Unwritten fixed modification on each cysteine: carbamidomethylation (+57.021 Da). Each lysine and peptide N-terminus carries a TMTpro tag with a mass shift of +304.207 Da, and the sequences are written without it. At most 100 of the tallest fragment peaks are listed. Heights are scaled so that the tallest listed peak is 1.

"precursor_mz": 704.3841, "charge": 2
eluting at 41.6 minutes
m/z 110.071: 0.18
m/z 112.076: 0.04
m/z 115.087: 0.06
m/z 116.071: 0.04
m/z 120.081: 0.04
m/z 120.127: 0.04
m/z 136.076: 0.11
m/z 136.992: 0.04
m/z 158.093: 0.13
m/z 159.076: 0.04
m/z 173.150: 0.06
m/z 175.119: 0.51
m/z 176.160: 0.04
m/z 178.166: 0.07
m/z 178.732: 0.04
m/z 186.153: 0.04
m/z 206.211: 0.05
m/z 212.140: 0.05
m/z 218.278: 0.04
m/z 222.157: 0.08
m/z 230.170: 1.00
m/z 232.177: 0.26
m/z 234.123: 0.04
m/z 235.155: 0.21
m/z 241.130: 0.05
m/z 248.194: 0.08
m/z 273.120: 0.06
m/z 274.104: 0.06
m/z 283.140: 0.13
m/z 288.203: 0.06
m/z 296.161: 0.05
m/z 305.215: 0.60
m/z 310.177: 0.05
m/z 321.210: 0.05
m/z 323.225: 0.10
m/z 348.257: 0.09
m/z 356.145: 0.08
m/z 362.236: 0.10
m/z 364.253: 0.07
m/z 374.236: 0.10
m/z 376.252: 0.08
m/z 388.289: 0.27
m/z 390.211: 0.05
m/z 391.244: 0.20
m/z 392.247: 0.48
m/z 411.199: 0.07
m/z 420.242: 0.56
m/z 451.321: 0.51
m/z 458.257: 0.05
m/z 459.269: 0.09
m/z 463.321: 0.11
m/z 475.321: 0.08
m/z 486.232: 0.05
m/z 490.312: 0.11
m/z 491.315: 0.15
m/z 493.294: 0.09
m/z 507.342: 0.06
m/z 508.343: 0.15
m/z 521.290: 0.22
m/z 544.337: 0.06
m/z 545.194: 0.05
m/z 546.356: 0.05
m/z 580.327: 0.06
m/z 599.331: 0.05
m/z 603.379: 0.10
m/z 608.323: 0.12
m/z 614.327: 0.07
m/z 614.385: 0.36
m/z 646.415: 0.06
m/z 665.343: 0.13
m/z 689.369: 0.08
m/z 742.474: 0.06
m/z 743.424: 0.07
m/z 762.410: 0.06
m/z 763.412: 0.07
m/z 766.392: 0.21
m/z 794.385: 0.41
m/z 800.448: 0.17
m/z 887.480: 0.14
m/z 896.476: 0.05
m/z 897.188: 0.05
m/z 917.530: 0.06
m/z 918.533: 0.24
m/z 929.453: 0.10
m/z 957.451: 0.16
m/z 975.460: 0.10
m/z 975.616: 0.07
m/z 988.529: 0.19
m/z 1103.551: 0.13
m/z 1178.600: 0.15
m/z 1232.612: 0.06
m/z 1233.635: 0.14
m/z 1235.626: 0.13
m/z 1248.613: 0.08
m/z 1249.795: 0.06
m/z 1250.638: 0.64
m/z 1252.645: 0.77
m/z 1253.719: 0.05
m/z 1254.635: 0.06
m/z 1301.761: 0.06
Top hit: DTSGEYK (confidence 99%)
Modified residues: only the fixed ones
Theoretical neutral mass: 1406.7539 Da
Error: -0.1 ppm
Cleavages seen: 6 of 6
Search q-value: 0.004
Measured neutral mass: 1406.754 Da
Peptide ends: one end was not made by the enzyme
Order not fixed by the main ion series: none
Peak assignments:
136.076 immonium Y
274.104 internal SGE
305.215 intact tag
392.247 a1+
420.242 b1+
451.321 y1+
493.294 a2+
521.290 b2+
580.327 a3+
608.323 b3+
614.385 y2+
665.343 b4+
743.424 y3+
766.392 a5+
794.385 b5+
800.448 y4+
887.480 y5+
929.453 a6+
957.451 b6+
988.529 y6+

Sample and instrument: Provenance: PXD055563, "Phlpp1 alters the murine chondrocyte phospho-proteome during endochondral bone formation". organism=Mus musculus. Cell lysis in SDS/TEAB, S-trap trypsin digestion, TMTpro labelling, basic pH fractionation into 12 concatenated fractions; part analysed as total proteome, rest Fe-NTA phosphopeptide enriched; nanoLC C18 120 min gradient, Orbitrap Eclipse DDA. Sample details: material: chondrocytes; extract: total protein (unenriched); fraction: 08. For digestion, trypsin was used.